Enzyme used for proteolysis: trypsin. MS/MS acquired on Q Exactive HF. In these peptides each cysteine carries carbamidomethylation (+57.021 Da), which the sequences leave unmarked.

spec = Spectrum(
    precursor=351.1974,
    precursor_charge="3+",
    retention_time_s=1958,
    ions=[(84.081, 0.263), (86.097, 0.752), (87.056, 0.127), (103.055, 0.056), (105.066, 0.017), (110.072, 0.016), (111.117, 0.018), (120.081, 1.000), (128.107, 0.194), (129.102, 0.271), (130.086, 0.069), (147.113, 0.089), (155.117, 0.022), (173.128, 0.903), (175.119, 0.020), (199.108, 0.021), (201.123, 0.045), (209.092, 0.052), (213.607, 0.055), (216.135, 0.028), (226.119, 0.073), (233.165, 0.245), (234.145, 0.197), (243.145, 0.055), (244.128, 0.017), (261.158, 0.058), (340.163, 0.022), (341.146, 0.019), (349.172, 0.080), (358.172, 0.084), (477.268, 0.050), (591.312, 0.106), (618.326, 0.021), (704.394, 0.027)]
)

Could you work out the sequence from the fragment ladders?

The precursor at m/z 351.1974 with charge 3+ has a neutral mass of 1050.570 Da.

y ions read from the C-terminal end; the starting point is water plus a proton (19.018):
y1 147.113: +128.095 = K
y2 234.145: +87.032 = S
y3 349.172: +115.027 = D
y4 477.268: +128.096 = K
y5 591.312: +114.044 = N
y6 704.394: +113.082 = L/I
Last y ion to MH+: 347.18 = unidentified residues

These singly charged ions give only part of the sequence: (347.18 Da)LNKDSK. I and L are not distinguished.

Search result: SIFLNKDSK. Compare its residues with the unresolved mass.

SIF weighs 347.185, for the gap of 347.18.
The peptide's calculated mass is 1050.571 Da.

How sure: 99%
Assignments: 147.113 is y1, 234.145 is y2, 349.172 is y3, 477.268 is y4, 591.312 is y5, 704.394 is y6, 201.123 is b2, 129.102 is y1-H2O, 130.086 is y1-NH3, 216.135 is y2-H2O, 173.128 is a2, 233.165 is int(IF-CO), 243.145 is int(NK), 244.128 is int(KD), 261.158 is int(IF), 358.172 is int(NKD), 84.081 is immonium K-NH3, 86.097 is immonium L/I, 87.056 is immonium N, 120.081 is immonium F